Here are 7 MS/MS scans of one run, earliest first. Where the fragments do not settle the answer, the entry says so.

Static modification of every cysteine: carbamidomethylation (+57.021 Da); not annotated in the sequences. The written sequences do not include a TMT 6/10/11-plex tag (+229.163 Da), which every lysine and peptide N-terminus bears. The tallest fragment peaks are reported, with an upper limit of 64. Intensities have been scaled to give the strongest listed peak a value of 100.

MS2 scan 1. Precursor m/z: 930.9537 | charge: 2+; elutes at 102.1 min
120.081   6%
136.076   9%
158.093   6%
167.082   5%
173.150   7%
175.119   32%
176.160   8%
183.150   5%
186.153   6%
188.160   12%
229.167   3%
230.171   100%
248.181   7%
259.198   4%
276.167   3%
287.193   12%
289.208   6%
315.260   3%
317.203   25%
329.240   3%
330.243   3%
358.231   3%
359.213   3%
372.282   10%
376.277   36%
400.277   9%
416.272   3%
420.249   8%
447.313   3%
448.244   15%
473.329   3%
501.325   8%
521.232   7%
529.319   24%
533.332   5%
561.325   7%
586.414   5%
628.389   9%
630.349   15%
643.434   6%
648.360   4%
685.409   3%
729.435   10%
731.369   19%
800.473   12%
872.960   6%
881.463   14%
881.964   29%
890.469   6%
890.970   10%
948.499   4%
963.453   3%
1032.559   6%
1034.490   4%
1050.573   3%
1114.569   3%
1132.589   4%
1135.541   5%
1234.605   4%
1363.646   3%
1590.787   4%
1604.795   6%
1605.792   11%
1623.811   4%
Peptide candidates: {"GLEVTAYS[Phospho]PLGSSDR": "almost certain"}
Molecular formula: C74[13C]4H127N19[15N]O30P
Precursor error: +3.2 ppm
Protein match: Aldo-keto reductase family 1 member A1 (Akr1a1, Q9JII6)
Species: Mus musculus
Precursor neutral mass: 1859.893 Da
Order not shown by the fragments: Y7-S8, P9-L10, G11-D14
Annotated peaks:
120.081   6% "?"
136.076   9% "Imm-Y"
158.093   6% "y1-NH3"
167.082   5% "?"
173.150   7% "?"
175.119   32% "y1"
176.160   8% "?"
183.150   5% "?"
186.153   6% "?"
188.160   12% "?"
229.167   3% "?"
230.171   100% "intact tag"
248.181   7% "?"
259.198   4% "a1"
276.167   3% "?"
287.193   12% "b1"
289.208   6% "?"
315.260   3% "?"
317.203   25% "?"
329.240   3% "?"
330.243   3% "?"
358.231   3% "?"
359.213   3% "?"
372.282   10% "a2"
376.277   36% "?"
400.277   9% "b2"
416.272   3% "?"
420.249   8% "?"
447.313   3% "?"
448.244   15% "?"
473.329   3% "?"
501.325   8% "a3"
521.232   7% "y5"
529.319   24% "b3"
533.332   5% "?"
561.325   7% "?"
586.414   5% "?"
628.389   9% "b4"
630.349   15% "?"
643.434   6% "?"
648.360   4% "?"
685.409   3% "?"
729.435   10% "b5"
731.369   19% "y7"
800.473   12% "b6"
872.960   6% "?"
881.463   14% "?"
881.964   29% "parent-H3PO4²⁺"
890.469   6% "?"
890.970   10% "?"
948.499   4% "?"
963.453   3% "y9-H3PO4"
1032.559   6% "b8-H3PO4"
1034.490   4% "y10-H3PO4"
1050.573   3% "?"
1114.569   3% "?"
1132.589   4% "?"
1135.541   5% "y11-H3PO4"
1234.605   4% "y12-H3PO4"
1363.646   3% "y13-H3PO4"
1590.787   4% "?"
1604.795   6% "?"
1605.792   11% "?"
1623.811   4% "?"

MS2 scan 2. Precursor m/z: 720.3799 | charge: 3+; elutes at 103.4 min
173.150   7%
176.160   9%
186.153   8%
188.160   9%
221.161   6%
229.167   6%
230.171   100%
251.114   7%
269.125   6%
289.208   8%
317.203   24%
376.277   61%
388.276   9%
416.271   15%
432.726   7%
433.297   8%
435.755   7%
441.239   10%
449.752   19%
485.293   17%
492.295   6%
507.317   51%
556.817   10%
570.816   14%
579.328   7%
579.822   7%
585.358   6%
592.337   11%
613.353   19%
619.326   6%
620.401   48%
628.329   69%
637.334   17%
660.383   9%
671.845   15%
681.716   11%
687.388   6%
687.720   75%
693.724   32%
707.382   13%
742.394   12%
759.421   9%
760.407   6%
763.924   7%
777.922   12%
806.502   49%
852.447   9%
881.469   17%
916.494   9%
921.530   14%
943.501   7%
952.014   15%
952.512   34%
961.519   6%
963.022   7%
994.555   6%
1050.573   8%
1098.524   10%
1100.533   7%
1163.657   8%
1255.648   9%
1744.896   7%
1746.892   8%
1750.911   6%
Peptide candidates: {"SVS[Phospho]QERLEDSVLMK": "almost certain"}
Molecular formula: C83[13C]8H158N21[15N]2O32PS
Precursor error: +3.1 ppm
Protein match: Rho GTPase-activating protein 21 (Arhgap21, Q6DFV3)
Species: Mus musculus
Precursor neutral mass: 2158.118 Da
Order not shown by the fragments: S3-E5, S10-V11
Annotated peaks:
173.150   7% "?"
176.160   9% "?"
186.153   8% "?"
188.160   9% "?"
221.161   6% "?"
229.167   6% "?"
230.171   100% "intact tag"
251.114   7% "?"
269.125   6% "?"
289.208   8% "a1"
317.203   24% "b1"
376.277   61% "y1"
388.276   9% "a2"
416.271   15% "b2"
432.726   7% "?"
433.297   8% "?"
435.755   7% "?"
441.239   10% "?"
449.752   19% "b6-H3PO4²⁺"
485.293   17% "b3-H3PO4"
492.295   6% "?"
507.317   51% "y2"
556.817   10% "?"
570.816   14% "b8-H3PO4²⁺"
579.328   7% "?"
579.822   7% "?"
585.358   6% "?"
592.337   11% "?"
613.353   19% "b4-H3PO4"
619.326   6% "?"
620.401   48% "y3"
628.329   69% "b9-H3PO4²⁺"
637.334   17% "?"
660.383   9% "y9²⁺"
671.845   15% "b10-H3PO4²⁺"
681.716   11% "?"
687.388   6% "?"
687.720   75% "parent-H3PO4³⁺"
693.724   32% "?"
707.382   13% "?"
742.394   12% "b5-H3PO4"
759.421   9% "?"
760.407   6% "?"
763.924   7% "?"
777.922   12% "b12-H3PO4²⁺"
806.502   49% "y5"
852.447   9% "?"
881.469   17% "?"
916.494   9% "?"
921.530   14% "y6"
943.501   7% "?"
952.014   15% "?"
952.512   34% "?"
961.519   6% "?"
963.022   7% "?"
994.555   6% "?"
1050.573   8% "y7"
1098.524   10% "?"
1100.533   7% "?"
1163.657   8% "y8"
1255.648   9% "b9-H3PO4"
1744.896   7% "?"
1746.892   8% "?"
1750.911   6% "?"

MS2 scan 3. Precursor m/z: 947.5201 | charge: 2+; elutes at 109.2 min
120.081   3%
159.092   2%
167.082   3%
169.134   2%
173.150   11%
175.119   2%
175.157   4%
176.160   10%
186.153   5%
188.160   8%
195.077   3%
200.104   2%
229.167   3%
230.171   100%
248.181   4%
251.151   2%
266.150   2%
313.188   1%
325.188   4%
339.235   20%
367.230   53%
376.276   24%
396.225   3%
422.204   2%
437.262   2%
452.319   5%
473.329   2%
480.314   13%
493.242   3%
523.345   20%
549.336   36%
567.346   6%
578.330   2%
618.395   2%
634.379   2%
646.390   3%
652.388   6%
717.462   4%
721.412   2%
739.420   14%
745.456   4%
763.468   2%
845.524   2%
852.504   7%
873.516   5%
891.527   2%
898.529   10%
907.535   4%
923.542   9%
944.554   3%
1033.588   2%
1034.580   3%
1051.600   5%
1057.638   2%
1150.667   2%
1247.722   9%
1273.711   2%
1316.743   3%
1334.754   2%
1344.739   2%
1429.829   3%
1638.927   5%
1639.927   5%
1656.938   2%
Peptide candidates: {"HIS[Phospho]PVQALSEFK": "almost certain"}
Molecular formula: C78[13C]8H139N18[15N]2O25P
Precursor error: +4.7 ppm
Protein match: Catenin alpha-2 (Ctnna2, Q61301)
Species: Mus musculus
Precursor neutral mass: 1893.026 Da
Order not shown by the fragments: none
Annotated peaks:
120.081   3% "Imm-F"
159.092   2% "?"
167.082   3% "?"
169.134   2% "?"
173.150   11% "?"
175.119   2% "?"
175.157   4% "?"
176.160   10% "?"
186.153   5% "?"
188.160   8% "?"
195.077   3% "?"
200.104   2% "int. QA"
229.167   3% "?"
230.171   100% "intact tag"
248.181   4% "?"
251.151   2% "?"
266.150   2% "?"
313.188   1% "int. QAL"
325.188   4% "int. PVQ"
339.235   20% "a1"
367.230   53% "b1"
376.276   24% "y1"
396.225   3% "int. PVQA"
422.204   2% "?"
437.262   2% "b6-H3PO4²⁺"
452.319   5% "a2"
473.329   2% "?"
480.314   13% "b2"
493.242   3% "?"
523.345   20% "y2"
549.336   36% "b3-H3PO4"
567.346   6% "?"
578.330   2% "?"
618.395   2% "?"
634.379   2% "y3-H2O"
646.390   3% "b4-H3PO4"
652.388   6% "y3"
717.462   4% "?"
721.412   2% "y4-H2O"
739.420   14% "y4"
745.456   4% "b5-H3PO4"
763.468   2% "?"
845.524   2% "?"
852.504   7% "y5"
873.516   5% "b6-H3PO4"
891.527   2% "?"
898.529   10% "parent-H3PO4²⁺"
907.535   4% "?"
923.542   9% "y6"
944.554   3% "b7-H3PO4"
1033.588   2% "y7-H2O"
1034.580   3% "y7-NH3"
1051.600   5% "y7"
1057.638   2% "b8-H3PO4"
1150.667   2% "y8"
1247.722   9% "y9"
1273.711   2% "b10-H3PO4"
1316.743   3% "y10-H3PO4"
1334.754   2% "?"
1344.739   2% "?"
1429.829   3% "y11-H3PO4"
1638.927   5% "?"
1639.927   5% "?"
1656.938   2% "?"

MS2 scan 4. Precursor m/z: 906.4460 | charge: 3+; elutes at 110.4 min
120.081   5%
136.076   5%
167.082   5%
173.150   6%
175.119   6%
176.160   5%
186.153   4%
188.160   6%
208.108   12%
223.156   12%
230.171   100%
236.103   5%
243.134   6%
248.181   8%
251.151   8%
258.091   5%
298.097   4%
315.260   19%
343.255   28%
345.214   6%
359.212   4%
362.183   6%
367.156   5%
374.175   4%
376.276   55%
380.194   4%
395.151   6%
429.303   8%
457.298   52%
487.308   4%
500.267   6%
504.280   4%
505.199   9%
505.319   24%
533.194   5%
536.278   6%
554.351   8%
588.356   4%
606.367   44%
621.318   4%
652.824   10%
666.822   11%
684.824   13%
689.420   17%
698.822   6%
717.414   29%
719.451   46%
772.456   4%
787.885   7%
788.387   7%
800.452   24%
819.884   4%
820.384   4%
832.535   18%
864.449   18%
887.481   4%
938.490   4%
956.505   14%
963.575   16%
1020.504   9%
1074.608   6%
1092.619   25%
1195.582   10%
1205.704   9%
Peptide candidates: {"INPYM[Oxidation]SS[Phospho]PCHIEMILTEK": "more likely than not", "INPYM[Oxidation]S[Phospho]SPCHIEMILTEK": "less likely"}
Precursor neutral mass: 2716.316 Da
Annotated peaks, taking the likeliest candidate:
120.081   5% "?"
136.076   5% "Imm-Y"
167.082   5% "?"
173.150   6% "?"
175.119   6% "?"
176.160   5% "?"
186.153   4% "?"
188.160   6% "?"
208.108   12% "?"
223.156   12% "int. HI-CO"
230.171   100% "intact tag"
236.103   5% "?"
243.134   6% "int. IE"
248.181   8% "?"
251.151   8% "int. HI"
258.091   5% "int. PC"
298.097   4% "int. CH"
315.260   19% "a1"
343.255   28% "b1"
345.214   6% "?"
359.212   4% "?"
362.183   6% "int. HIE-H2O"
367.156   5% "?"
374.175   4% "int. IEM"
376.276   55% "y1"
380.194   4% "int. HIE"
395.151   6% "int. PCH"
429.303   8% "a2"
457.298   52% "b2"
487.308   4% "y2-H2O"
500.267   6% "?"
504.280   4% "?"
505.199   9% "?"
505.319   24% "y2"
533.194   5% "?"
536.278   6% "?"
554.351   8% "b3"
588.356   4% "y3-H2O"
606.367   44% "y3"
621.318   4% "?"
652.824   10% "?"
666.822   11% "?"
684.824   13% "?"
689.420   17% "a4"
698.822   6% "?"
717.414   29% "b4"
719.451   46% "y4"
772.456   4% "?"
787.885   7% "?"
788.387   7% "?"
800.452   24% "b5-CH4SO"
819.884   4% "?"
820.384   4% "?"
832.535   18% "y5"
864.449   18% "b5"
887.481   4% "b6-CH4SO"
938.490   4% "?"
956.505   14% "?"
963.575   16% "y6"
1020.504   9% "b7-H3PO4"
1074.608   6% "y7-H2O"
1092.619   25% "y7"
1195.582   10% "?"
1205.704   9% "y8"

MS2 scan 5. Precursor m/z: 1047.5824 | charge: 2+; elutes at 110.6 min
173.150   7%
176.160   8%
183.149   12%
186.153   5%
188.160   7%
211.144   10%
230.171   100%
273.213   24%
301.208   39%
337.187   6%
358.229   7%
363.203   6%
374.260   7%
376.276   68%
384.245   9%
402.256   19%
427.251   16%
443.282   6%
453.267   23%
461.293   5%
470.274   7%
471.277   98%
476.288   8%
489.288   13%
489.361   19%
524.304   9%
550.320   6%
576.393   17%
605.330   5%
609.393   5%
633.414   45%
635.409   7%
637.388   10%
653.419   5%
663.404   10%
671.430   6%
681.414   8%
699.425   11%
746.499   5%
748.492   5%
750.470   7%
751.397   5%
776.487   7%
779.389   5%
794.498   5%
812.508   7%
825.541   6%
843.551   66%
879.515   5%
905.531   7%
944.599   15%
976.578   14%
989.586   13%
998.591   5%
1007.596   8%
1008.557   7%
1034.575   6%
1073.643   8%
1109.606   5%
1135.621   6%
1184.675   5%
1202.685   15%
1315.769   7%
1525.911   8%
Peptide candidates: {"ATS[Phospho]PLIEETPIGSIK": "almost certain"}
Molecular formula: C85[13C]8H159N18[15N]2O31P
Precursor error: +3.6 ppm
Protein match: Ankyrin-2 (Ank2, Q8C8R3)
Species: Mus musculus
Precursor neutral mass: 2093.150 Da
Order not shown by the fragments: P4-L5
Annotated peaks:
173.150   7% "?"
176.160   8% "?"
183.149   12% "int. PL-CO"
186.153   5% "?"
188.160   7% "?"
211.144   10% "int. PL"
230.171   100% "intact tag"
273.213   24% "a1"
301.208   39% "b1"
337.187   6% "?"
358.229   7% "?"
363.203   6% "?"
374.260   7% "a2"
376.276   68% "y1"
384.245   9% "b2-H2O"
402.256   19% "b2"
427.251   16% "?"
443.282   6% "?"
453.267   23% "?"
461.293   5% "?"
470.274   7% "?"
471.277   98% "b3-H3PO4"
476.288   8% "?"
489.288   13% "?"
489.361   19% "y2"
524.304   9% "?"
550.320   6% "?"
576.393   17% "y3"
605.330   5% "?"
609.393   5% "?"
633.414   45% "y4"
635.409   7% "?"
637.388   10% "?"
653.419   5% "?"
663.404   10% "?"
671.430   6% "?"
681.414   8% "b5-H3PO4"
699.425   11% "?"
746.499   5% "y5"
748.492   5% "?"
750.470   7% "?"
751.397   5% "a5"
776.487   7% "?"
779.389   5% "b5"
794.498   5% "b6-H3PO4"
812.508   7% "?"
825.541   6% "y6-H2O"
843.551   66% "y6"
879.515   5% "?"
905.531   7% "?"
944.599   15% "y7"
976.578   14% "?"
989.586   13% "?"
998.591   5% "parent-H3PO4²⁺"
1007.596   8% "?"
1008.557   7% "?"
1034.575   6% "?"
1073.643   8% "y8"
1109.606   5% "?"
1135.621   6% "?"
1184.675   5% "y9-H2O"
1202.685   15% "y9"
1315.769   7% "y10"
1525.911   8% "y12"

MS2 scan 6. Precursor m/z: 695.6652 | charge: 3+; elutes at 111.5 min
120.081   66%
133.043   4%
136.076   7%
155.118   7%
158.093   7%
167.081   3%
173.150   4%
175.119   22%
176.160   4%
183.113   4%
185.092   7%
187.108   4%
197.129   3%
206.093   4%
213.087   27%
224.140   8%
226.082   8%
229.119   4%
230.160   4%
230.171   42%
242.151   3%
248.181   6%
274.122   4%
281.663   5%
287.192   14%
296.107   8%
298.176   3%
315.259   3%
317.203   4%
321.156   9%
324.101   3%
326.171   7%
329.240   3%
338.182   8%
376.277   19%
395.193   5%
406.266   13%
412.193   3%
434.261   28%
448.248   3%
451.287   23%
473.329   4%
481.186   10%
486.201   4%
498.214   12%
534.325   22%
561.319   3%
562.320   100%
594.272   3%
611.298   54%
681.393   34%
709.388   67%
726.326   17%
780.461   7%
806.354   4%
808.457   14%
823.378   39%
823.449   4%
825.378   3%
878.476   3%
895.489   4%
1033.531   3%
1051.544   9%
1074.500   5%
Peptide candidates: {"GFQFVSS[Phospho]SLPDICYR": "about even", "GFQFVSSS[Phospho]LPDICYR": "less likely"}
Protein match: CCHC-type zinc finger nucleic acid binding protein (Cnbp, P53996)
Species: Mus musculus
Precursor neutral mass: 2083.974 Da
Annotated peaks, taking the likeliest candidate:
120.081   66% "Imm-F"
133.043   4% "Imm-C(cam)"
136.076   7% "Imm-Y"
155.118   7% "?"
158.093   7% "y1-NH3"
167.081   3% "?"
173.150   4% "?"
175.119   22% "y1"
176.160   4% "?"
183.113   4% "?"
185.092   7% "int. PD-CO"
187.108   4% "int. VS"
197.129   3% "?"
206.093   4% "?"
213.087   27% "int. PD"
224.140   8% "?"
226.082   8% "?"
229.119   4% "int. DI"
230.160   4% "?"
230.171   42% "intact tag"
242.151   3% "?"
248.181   6% "?"
274.122   4% "int. IC"
281.663   5% "?"
287.192   14% "b1"
296.107   8% "int. CY-CO"
298.176   3% "int. SLP"
315.259   3% "?"
317.203   4% "?"
321.156   9% "y2-NH3"
324.101   3% "int. CY"
326.171   7% "int. LPD"
329.240   3% "?"
338.182   8% "y2"
376.277   19% "?"
395.193   5% "?"
406.266   13% "a2"
412.193   3% "y6²⁺"
434.261   28% "b2"
448.248   3% "?"
451.287   23% "?"
473.329   4% "?"
481.186   10% "y3-NH3"
486.201   4% "int. PDIC"
498.214   12% "y3"
534.325   22% "a3"
561.319   3% "?"
562.320   100% "b3"
594.272   3% "y4-NH3"
611.298   54% "y4"
681.393   34% "a4"
709.388   67% "b4"
726.326   17% "y5"
780.461   7% "a5"
806.354   4% "y6-NH3"
808.457   14% "b5"
823.378   39% "y6"
823.449   4% "?"
825.378   3% "?"
878.476   3% "?"
895.489   4% "b6"
1033.531   3% "?"
1051.544   9% "b8-H3PO4"
1074.500   5% "?"

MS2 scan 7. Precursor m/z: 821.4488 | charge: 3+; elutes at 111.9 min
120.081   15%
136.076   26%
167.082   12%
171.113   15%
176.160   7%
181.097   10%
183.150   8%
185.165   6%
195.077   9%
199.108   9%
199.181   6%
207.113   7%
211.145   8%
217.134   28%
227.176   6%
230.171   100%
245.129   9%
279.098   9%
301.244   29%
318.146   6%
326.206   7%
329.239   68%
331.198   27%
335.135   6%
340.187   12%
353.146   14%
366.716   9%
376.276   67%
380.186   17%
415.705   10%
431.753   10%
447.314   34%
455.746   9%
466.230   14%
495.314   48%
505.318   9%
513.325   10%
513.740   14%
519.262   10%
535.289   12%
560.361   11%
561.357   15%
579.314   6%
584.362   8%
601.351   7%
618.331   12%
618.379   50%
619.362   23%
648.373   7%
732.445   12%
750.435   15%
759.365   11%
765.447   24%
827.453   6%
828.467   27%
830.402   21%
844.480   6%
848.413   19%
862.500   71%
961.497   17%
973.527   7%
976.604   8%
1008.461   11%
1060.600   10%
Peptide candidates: {"VPS[Phospho]PSALLVDNPTPFGNAK": "highly likely"}
Molecular formula: C103[13C]8H179N24[15N]2O34P
Precursor error: +9.0 ppm
Protein match: SH3 domain-binding protein 4 (Sh3bp4, Q921I6)
Species: Mus musculus
Precursor neutral mass: 2461.325 Da
Order not shown by the fragments: P2-A6, L8-N11, P12-T13
Annotated peaks:
120.081   15% "Imm-F"
136.076   26% "?"
167.082   12% "?"
171.113   15% "int. PT-CO"
176.160   7% "?"
181.097   10% "int. PT-H2O"
183.150   8% "?"
185.165   6% "?"
195.077   9% "?"
199.108   9% "int. PT"
199.181   6% "int. LL-CO"
207.113   7% "?"
211.145   8% "?"
217.134   28% "int. PF-CO"
227.176   6% "int. LL"
230.171   100% "intact tag"
245.129   9% "int. PF"
279.098   9% "?"
301.244   29% "a1"
318.146   6% "?"
326.206   7% "?"
329.239   68% "b1"
331.198   27% "?"
335.135   6% "?"
340.187   12% "?"
353.146   14% "?"
366.716   9% "?"
376.276   67% "y1"
380.186   17% "?"
415.705   10% "?"
431.753   10% "y6²⁺"
447.314   34% "y2"
455.746   9% "?"
466.230   14% "?"
495.314   48% "b3-H3PO4"
505.318   9% "?"
513.325   10% "?"
513.740   14% "?"
519.262   10% "?"
535.289   12% "?"
560.361   11% "?"
561.357   15% "y3"
579.314   6% "y9-NH3²⁺"
584.362   8% "?"
601.351   7% "y4-NH3"
618.331   12% "?"
618.379   50% "y4"
619.362   23% "?"
648.373   7% "?"
732.445   12% "?"
750.435   15% "b6-H3PO4"
759.365   11% "b5-H2O"
765.447   24% "y5"
827.453   6% "?"
828.467   27% "?"
830.402   21% "b6-H2O"
844.480   6% "?"
848.413   19% "b6"
862.500   71% "y6"
961.497   17% "b7"
973.527   7% "?"
976.604   8% "b8-H3PO4"
1008.461   11% "?"
1060.600   10% "y8"

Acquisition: The analysed material came from Mus musculus. The sample: material: cultured cortical neurons; time: 14-15 days in vitro; medium: Basal Medium Eagle with B-27, FBS, glucose, L-glutamine; extract: phosphopeptide enrichment; mixed conditions: control vector (channels 126-128C) and Slk knockdown shRNA (channels 129N-131). The enzyme used for digestion was trypsin. Fragmentation by HCD; spectra measured on Q Exactive.